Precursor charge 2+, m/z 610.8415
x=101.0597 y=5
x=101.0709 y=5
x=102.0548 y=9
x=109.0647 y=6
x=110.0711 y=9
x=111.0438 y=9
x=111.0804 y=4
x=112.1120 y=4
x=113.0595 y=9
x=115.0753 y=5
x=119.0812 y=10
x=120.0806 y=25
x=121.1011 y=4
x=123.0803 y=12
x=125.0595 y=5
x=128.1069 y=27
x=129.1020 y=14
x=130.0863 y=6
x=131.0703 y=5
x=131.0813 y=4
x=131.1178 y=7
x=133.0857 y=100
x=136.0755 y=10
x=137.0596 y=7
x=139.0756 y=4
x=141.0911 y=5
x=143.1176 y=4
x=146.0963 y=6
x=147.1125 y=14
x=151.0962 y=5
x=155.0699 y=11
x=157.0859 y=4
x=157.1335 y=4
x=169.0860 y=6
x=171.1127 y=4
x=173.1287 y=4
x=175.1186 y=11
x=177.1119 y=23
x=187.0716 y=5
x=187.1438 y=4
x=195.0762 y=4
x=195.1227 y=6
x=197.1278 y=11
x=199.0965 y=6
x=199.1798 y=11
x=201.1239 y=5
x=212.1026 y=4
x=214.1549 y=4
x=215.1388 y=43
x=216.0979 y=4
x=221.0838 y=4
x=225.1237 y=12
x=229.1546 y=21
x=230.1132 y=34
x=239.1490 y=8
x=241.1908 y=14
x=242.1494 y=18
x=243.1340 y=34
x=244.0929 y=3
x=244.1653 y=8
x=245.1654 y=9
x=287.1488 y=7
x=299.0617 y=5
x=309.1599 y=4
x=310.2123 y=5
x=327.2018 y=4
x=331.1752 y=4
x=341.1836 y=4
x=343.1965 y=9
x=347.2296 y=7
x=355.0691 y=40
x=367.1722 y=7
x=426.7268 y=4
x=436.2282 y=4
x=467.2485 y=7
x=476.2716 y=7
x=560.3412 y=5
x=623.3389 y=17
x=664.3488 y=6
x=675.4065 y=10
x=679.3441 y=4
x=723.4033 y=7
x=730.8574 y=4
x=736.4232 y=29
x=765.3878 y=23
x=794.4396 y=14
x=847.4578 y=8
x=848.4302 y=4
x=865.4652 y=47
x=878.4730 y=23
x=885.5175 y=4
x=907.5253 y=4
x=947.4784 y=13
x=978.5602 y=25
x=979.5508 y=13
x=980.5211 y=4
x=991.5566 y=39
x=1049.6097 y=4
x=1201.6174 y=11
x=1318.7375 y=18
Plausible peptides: {"ELIELFETVK": "99%"}
PTMs: none
Molecular formula: C57H93N11O18
Monoisotopic mass: 1219.6700 Da
Backbone bonds with an ion: 7 of 9
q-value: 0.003
Observed mass: 1219.668 Da
Marked peaks:
147.11	y1
347.23	y3
476.27	y4
623.34	y5
736.42	y6
865.47	y7
243.13	b2
129.10	y1-H2O
130.09	y1-NH3
229.15	y2-NH3
847.46	y7-H2O
225.12	b2-H2O
467.25	b4-H2O
102.05	a1
215.14	a2
120.08	imm(F)

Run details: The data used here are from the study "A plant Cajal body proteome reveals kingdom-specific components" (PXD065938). Species sampled: Nicotiana benthamiana. Conditions of this sample: material: leaf nuclear fractions and isolated Cajal bodies; extract: fluorescence-activated sorted nuclei and particles, crosslink reversed; method: label-free, Orbitrap Exploris 480, top20 HCD; pooled peak list. Enzymatic digestion was performed using trypsin. Where isotope peaks gave a fragment's charge, it was converted to its singly charged m/z.